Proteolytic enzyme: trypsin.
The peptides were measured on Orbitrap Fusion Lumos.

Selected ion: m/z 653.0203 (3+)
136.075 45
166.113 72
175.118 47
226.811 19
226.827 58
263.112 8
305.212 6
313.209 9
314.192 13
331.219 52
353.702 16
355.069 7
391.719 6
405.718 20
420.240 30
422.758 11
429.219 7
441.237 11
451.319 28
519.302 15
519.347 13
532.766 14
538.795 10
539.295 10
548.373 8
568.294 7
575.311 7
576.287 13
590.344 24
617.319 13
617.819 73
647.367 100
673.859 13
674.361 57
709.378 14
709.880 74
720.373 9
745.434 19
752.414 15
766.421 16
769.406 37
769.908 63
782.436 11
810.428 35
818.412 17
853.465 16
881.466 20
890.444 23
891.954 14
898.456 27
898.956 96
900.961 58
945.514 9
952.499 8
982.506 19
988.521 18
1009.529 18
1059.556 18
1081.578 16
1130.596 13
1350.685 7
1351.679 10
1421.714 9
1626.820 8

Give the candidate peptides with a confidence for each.
(tmtpro)-DVAGYAAGLELFDRR 99%

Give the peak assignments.
| m/z | ion |
|---|---|
| 175.12 | y1+ |
| 331.22 | y2+ |
| 166.11 | y2++ |
| 353.70 | y5++ |
| 538.80 | y9++ |
| 769.41 | y14++ |
| 420.24 | b1+ |
| 519.30 | b2+ |
| 590.34 | b3+ |
| 647.37 | b4+ |
| 810.43 | b5+ |
| 881.47 | b6+ |
| 952.50 | b7+ |
| 1009.53 | b8+ |
| 1626.82 | b13+ |
| 313.21 | y2-H2O+ |
| 314.19 | y2-NH3+ |
| 429.22 | y3-NH3+ |
| 576.29 | y4-NH3+ |
| 818.41 | y6-NH3+ |
| 988.52 | y8-NH3+ |
| 1059.56 | y9-NH3+ |
| 1130.60 | y10-NH3+ |
| 1350.69 | y12-NH3+ |
| 1421.71 | y13-NH3+ |
| 782.44 | a5+ |
| 136.08 | immonium Y |
| 305.21 | intact tag |
| 539.30 | y9++ isotope |
| 769.91 | y14++ isotope |
| 1351.68 | y12-NH3+ isotope |
Probable co-eluting peptide: (tmtpro)-DRESGGTGLGLAIVETAIQQHR (4+), giving y4+ 568.29, y6+ 752.41, y7+ 853.47, y8+ 982.51